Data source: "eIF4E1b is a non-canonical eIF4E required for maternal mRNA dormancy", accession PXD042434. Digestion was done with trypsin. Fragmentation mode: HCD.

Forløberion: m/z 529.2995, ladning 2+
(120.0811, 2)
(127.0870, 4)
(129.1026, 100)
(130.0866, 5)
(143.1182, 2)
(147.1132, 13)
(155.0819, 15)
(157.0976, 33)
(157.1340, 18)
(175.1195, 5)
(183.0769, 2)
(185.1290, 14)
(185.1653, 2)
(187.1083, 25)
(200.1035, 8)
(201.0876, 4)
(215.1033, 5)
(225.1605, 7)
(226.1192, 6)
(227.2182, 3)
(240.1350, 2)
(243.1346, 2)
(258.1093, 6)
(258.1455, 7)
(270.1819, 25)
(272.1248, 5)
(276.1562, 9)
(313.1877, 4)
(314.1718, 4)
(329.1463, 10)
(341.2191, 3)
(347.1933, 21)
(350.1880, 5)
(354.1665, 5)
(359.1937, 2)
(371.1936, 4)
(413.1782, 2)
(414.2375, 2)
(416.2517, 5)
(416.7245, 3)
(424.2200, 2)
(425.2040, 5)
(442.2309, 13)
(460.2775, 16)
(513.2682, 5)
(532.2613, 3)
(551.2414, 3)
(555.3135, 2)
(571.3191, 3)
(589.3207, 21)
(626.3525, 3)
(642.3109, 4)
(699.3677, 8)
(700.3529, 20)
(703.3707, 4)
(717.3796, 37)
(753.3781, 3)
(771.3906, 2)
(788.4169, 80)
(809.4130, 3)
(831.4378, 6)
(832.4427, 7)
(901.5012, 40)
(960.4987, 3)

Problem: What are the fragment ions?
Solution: y1 +K = 147.1132; y2 +E = 276.1562; y3 +A = 347.1933; y4 +L = 460.2775; y5 +E = 589.3207; y6 +Q = 717.3796; y6++ = 359.1937; y7 +A = 788.4169; y8 +L = 901.5012; b2 +GV = 157.0976; b3 +L = 270.1819; b4 +A = 341.2191; y1-NH3 = 130.0866; y2-H2O = 258.1455; y6-H2O = 699.3677; y6-NH3 = 700.3529; y6-H2O++ = 350.1880; y7-NH3 = 771.3906; a2 = 129.1026; internal-LA-CO = 157.1340; internal-AE-H2O = 183.0769; internal-LA = 185.1290; internal-AQ = 200.1035; internal-AE = 201.0876; internal-EL = 243.1346; internal-QE = 258.1093; internal-LAQ = 313.1877; internal-ELA = 314.1718; internal-AQE = 329.1463; internal-QEL = 371.1936; internal-LAQE = 442.2309

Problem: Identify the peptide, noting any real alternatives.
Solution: GVLAQELAEK [99%]